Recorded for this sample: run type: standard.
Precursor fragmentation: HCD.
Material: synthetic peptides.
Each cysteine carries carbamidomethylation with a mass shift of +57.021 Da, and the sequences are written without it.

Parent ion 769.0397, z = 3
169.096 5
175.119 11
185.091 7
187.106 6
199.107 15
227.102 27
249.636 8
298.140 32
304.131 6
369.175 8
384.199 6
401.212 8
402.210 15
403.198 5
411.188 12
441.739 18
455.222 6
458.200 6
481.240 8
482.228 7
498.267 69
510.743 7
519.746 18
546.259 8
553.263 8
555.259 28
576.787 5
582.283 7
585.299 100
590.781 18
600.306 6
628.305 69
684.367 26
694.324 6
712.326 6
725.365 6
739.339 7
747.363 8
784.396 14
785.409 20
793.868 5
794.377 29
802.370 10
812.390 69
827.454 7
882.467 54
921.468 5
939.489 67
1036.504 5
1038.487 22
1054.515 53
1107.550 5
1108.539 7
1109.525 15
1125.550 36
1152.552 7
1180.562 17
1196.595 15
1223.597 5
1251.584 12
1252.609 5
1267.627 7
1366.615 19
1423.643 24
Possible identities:
#1 TRGSPEPSPEAAADGPTVSPPER: 99%
Mods: none | Formula: C96H153N29O37 | Bonds covered: 17 of 22 | Order not fixed by the main ion series: T1-S4, P5-E6, P21-E22
Fragment matches: 585.30: y5, 498.27: y4, 812.39: b8, 628.31: b6, 939.49: y9, 882.47: y8, 1054.52: y10, 1125.55: y11, 298.14: int PEA, 794.38: b8-18, 555.26: b11^2, 227.10: int PE, 684.37: y6, 1423.64: b15, 1038.49: b10, 785.41: y7, 1366.62: b14, 590.78: b12^2, 519.75: b10^2, 441.74: y8^2, 1180.56: b12, 402.21: b4, 199.11: int PT, 1196.60: y12, 1109.53: b11, 784.40: a8, 1251.58: b13, 411.19: int SPEP, 175.12: y1, 802.37: b17-18^2, 369.18: int PEAA, 481.24: y4-17, 553.26: int PSPEAA, 747.36: y15^2, 249.64: y4^2, 401.21: y3, 546.26: b11-18^2, 1267.63: y13, 482.23: int PSPEA, 510.74: b10-18^2, 185.09: int SP, 1108.54: y11-17, 384.20: b4-18, 725.37: b7, 455.22: b9^2, 600.31: a6, 187.11: int VS, 712.33: b15^2, 1107.55: y11-18, 169.10: int VS-18, 1036.50: y10-18, 1223.60: a13, 921.47: y9-18